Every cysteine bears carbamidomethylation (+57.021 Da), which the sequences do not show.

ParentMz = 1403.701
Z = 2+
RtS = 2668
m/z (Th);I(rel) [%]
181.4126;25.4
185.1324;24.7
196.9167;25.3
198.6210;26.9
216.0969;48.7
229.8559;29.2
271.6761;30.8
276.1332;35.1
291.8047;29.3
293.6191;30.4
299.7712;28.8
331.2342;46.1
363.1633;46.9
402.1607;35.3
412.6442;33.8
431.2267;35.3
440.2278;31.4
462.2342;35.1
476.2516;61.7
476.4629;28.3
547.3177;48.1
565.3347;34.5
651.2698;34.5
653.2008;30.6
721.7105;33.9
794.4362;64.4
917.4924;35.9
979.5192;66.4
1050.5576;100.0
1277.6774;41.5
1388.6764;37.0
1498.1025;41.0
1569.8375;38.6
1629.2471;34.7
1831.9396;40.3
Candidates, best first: {"LSQFVTGENPEAQQNIANATQSFIAK": "good"}
Modifications: none | Formula: C122H192N34O42 | Calculated mass: 2805.3933 Da | Explained intensity: 39% | Source protein: Major facilitator superfamily MFS_1 (Fjoh_1355, A5FK86) | Location: 436-461 | Residues the ladder does not order: L1-F4, V5-Q14, N15-I16, N18-A19, T20-Q21, S22-F23, I24-K26
Interpreted peaks:
y_3: 331.2342
y_5: 565.3347
y_7: 794.4362
y_9: 979.5192
y_10: 1050.5576
y_12: 1277.6774
b_4: 476.2516
int SQF: 363.1633
int TGEN: 402.1607
int SQFV: 462.2342

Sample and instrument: Sampled organism(s): Flavobacterium johnsoniae UW101. Experimental condition: strain: UW101; extract: SDS-PAGE gel bands, trypsin digest. For digestion, trypsin was used. Analysis was carried out on Orbitrap Fusion Lumos.